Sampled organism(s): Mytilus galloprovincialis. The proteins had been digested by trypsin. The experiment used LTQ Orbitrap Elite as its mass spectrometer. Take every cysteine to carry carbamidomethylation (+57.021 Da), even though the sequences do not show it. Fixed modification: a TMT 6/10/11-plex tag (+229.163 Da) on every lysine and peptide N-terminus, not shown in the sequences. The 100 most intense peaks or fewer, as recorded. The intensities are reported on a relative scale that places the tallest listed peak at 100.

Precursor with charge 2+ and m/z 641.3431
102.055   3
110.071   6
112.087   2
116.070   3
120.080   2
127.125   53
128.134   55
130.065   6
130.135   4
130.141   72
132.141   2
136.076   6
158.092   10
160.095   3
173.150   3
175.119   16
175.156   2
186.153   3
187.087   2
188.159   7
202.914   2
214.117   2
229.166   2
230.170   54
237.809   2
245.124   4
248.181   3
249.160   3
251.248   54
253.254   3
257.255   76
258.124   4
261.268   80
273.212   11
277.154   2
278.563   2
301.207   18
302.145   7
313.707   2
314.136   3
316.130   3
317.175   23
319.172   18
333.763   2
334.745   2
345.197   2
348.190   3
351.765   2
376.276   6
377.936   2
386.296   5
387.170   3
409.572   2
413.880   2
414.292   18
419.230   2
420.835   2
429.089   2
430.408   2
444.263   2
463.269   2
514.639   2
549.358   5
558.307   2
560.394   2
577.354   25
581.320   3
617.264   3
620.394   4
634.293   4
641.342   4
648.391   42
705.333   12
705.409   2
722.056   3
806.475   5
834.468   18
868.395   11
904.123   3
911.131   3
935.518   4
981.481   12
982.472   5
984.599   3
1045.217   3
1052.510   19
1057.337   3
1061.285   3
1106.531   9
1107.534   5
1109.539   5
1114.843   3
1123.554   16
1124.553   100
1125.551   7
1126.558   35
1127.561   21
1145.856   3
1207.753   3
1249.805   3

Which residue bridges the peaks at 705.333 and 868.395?
The gap equals 163.062 and corresponds to tyrosine (Y), which has a residue mass of 163.063.

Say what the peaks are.
| m/z | ion |
|---|---|
| 102.06 | immonium E |
| 112.09 | immonium R-NH3 |
| 127.13 | reporter |
| 128.13 | reporter |
| 130.14 | reporter |
| 130.14 | reporter |
| 136.08 | immonium Y |
| 158.09 | y1-NH3 |
| 175.12 | y1 |
| 230.17 | tag ion |
| 245.12 | y2-NH3 |
| 273.21 | a1 |
| 301.21 | b1 |
| 302.15 | y3-NH3 |
| 319.17 | y3 |
| 348.19 | int(LYA) |
| 386.30 | a2 |
| 414.29 | b2 |
| 549.36 | a3 |
| 577.35 | b3 |
| 617.26 | y5-NH3 |
| 620.39 | a4 |
| 634.29 | y5 |
| 641.34 | p^2 |
| 648.39 | b4 |
| 705.33 | y6 |
| 806.48 | a5 |
| 834.47 | b5 |
| 868.40 | y7 |
| 981.48 | y8 |

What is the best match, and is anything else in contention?
ALYAWEGSR (confident)